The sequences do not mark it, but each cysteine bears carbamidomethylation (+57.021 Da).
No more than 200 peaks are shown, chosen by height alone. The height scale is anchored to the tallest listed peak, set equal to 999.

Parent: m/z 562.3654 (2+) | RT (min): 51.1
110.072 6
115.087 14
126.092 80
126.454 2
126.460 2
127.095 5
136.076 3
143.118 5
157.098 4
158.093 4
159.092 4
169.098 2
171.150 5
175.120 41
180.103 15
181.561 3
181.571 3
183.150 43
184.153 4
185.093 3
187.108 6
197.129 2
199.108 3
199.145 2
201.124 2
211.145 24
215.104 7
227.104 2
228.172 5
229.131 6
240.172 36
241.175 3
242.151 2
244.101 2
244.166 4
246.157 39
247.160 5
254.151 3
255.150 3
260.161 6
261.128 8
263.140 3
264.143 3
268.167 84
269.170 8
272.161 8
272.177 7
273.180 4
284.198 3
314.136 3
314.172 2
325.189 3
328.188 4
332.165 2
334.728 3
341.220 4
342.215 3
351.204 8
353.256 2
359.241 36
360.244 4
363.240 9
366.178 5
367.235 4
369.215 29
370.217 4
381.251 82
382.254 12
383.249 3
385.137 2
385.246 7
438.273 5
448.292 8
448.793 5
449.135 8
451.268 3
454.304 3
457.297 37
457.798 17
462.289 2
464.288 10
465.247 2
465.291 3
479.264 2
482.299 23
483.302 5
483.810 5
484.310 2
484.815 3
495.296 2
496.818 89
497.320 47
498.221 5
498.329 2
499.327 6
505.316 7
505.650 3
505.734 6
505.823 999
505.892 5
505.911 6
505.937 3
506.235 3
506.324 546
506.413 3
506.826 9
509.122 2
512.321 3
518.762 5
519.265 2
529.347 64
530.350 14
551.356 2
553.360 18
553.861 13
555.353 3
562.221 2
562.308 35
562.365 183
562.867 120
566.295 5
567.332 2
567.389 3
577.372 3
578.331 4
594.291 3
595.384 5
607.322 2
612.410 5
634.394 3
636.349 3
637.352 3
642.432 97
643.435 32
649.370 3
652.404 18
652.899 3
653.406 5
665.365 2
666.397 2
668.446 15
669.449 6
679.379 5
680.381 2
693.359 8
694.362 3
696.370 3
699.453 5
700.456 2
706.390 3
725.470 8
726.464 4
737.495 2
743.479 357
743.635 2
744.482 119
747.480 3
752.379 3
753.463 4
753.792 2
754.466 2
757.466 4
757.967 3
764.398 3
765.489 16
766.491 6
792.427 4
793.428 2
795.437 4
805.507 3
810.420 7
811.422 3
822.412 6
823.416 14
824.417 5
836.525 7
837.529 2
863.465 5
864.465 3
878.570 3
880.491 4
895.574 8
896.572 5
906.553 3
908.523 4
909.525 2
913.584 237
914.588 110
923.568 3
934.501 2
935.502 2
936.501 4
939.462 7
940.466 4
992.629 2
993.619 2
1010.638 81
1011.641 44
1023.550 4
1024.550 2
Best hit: LPK[Acetyl]TLK[Acetyl]LAR (prob. 90%)
Monoisotopic mass: 1122.7125 Da
Mass error: +3.3 ppm
Explained intensity: 76%
Cleavages seen: 8 of 8
Protein: Large ribosomal subunit protein uL23 (RPL25, P04456)
Location: 34-42
Protein's organism: Saccharomyces cerevisiae
Residues the ladder does not order: none
Annotated peaks: K(ac)-NH3 immonium (126.092), K(ac)-NH3 immonium M+1 (127.095), K(ac) immonium (143.118), y(1)-NH3 (158.093), y(1) (175.120), a(2) (183.150), a(2) M+1 (184.153), b(2) (211.145), y(2)-NH3 (229.131), internal PK[Acetyl]-CO (240.172), internal PK[Acetyl]-CO M+1 (241.175), internal K[Acetyl]T-CO (244.166), y(2) (246.157), y(2) M+1 (247.160), internal K[Acetyl]T-H2O (254.151), internal PK[Acetyl] (268.167), internal PK[Acetyl] M+1 (269.170), internal K[Acetyl]T (272.161), internal LK[Acetyl] (284.198), y(3)-NH3 (342.215), internal PK[Acetyl]T-H2O (351.204), a(3) (353.256), y(3) (359.241), y(3) M+1 (360.244), b(3)-H2O (363.240), internal K[Acetyl]TL-H2O (367.235), internal PK[Acetyl]T (369.215), internal PK[Acetyl]T M+1 (370.217), b(3) (381.251), b(3) M+1 (382.254), b(6)²⁺ (383.249), internal K[Acetyl]TL (385.246), y(7)-H2O²⁺ (448.292), y(7)-H2O²⁺ M+1 (448.793), a(4) (454.304), y(7)²⁺ (457.297), y(7)²⁺ M+1 (457.798), b(4)-H2O (464.288), b(4)-H2O M+1 (465.291), b(4) (482.299), b(4) M+1 (483.302), b(4) M+2 (484.310), y(8)-H2O²⁺ (496.818), y(8)-H2O²⁺ M+1 (497.320), internal TLK[Acetyl]L (498.329), y(8)²⁺ (505.823), y(4)-NH3 (512.321), y(4) (529.347), y(4) M+1 (530.350), p-H2O²⁺ (553.360), p-H2O²⁺ M+1 (553.861), internal K[Acetyl]TLK[Acetyl] (555.353), p²⁺ (562.365), p²⁺ M+1 (562.867), a(5) (567.389), b(5)-H2O (577.372), b(5) (595.384), y(5) (642.432), y(5) M+1 (643.435), internal PK[Acetyl]TLK[Acetyl] (652.404), internal PK[Acetyl]TLK[Acetyl] M+1 (653.406), y(6)-H2O (725.470), a(6) (737.495), y(6) (743.479), y(6) M+1 (744.482), b(6)-H2O (747.480), b(6) (765.489), b(6) M+1 (766.491), b(7) (878.570), y(7)-H2O (895.574), y(7)-H2O M+1 (896.572), y(7) (913.584), y(7) M+1 (914.588), y(8)-H2O (992.629), y(8)-NH3 (993.619), y(8) (1010.638), y(8) M+1 (1011.641)

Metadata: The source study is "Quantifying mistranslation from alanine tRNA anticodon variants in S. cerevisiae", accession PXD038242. This one is from Saccharomyces cerevisiae. For digestion, trypsin was used. Run on Orbitrap Eclipse, fragmented with HCD.